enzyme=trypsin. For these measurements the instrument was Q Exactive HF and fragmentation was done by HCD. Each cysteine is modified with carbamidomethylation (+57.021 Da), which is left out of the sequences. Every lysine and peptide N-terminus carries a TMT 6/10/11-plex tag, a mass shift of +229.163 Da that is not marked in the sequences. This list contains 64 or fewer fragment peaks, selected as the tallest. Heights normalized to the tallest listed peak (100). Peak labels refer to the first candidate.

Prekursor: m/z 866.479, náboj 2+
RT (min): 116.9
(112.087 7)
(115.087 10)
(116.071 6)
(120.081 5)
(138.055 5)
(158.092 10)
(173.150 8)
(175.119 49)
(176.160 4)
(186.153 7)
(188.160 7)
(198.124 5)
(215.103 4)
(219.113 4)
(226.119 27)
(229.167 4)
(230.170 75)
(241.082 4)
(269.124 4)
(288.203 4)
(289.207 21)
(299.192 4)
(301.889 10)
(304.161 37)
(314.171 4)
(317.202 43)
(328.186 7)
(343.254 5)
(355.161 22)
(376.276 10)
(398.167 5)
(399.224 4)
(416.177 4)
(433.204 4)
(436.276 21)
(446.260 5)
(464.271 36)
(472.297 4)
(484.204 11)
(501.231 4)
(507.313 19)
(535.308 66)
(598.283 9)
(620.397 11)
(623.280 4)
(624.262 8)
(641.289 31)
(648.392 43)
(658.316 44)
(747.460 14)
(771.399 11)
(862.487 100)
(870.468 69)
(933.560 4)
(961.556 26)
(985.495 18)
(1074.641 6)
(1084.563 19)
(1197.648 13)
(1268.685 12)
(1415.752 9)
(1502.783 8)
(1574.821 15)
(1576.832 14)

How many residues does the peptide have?
Number of residues: 13.

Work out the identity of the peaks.
* 112.09 = R-NH3 immonium
* 120.08 = F immonium
* 158.09 = y1-NH3
* 175.12 = y1
* 198.12 = PQ-CO internal
* 215.10 = VD internal
* 219.11 = FA internal
* 226.12 = PQ internal
* 230.17 = intact tag
* 289.21 = a1
* 304.16 = y2
* 314.17 = VDV internal
* 317.20 = b1
* 328.19 = IVD internal
* 355.16 = PQE internal
* 399.22 = AIVD internal
* 416.18 = y3-NH3
* 433.20 = y3
* 436.28 = a2
* 446.26 = b2-H2O
* 464.27 = b2
* 484.20 = PQEE internal
* 507.31 = a3
* 535.31 = b3
* 620.40 = a4
* 641.29 = y5-NH3
* 648.39 = b4
* 658.32 = y5
* 747.46 = b5
* 771.40 = y6
* 862.49 = b6
* 870.47 = y7
* 933.56 = a7
* 961.56 = b7
* 985.50 = y8
* 1074.64 = b8
* 1084.56 = y9
* 1197.65 = y10
* 1268.69 = y11
* 1415.75 = y12

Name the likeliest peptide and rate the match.
SFAIVDVIPQEER 0.99

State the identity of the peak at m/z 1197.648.
Ion y10 is the peak at m/z 1197.648: the last 10 residues (IVDVIPQEER), charge 1+.

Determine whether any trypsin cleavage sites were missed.
Count: 0.

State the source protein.
Isoform 3 of Titin (Ttn, A2ASS6-3), residues 5170 to 5182 (not unique: other genes encoding it, 1).

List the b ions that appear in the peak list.
b1, b2, b3, b4, b5, b6, b7 and b8.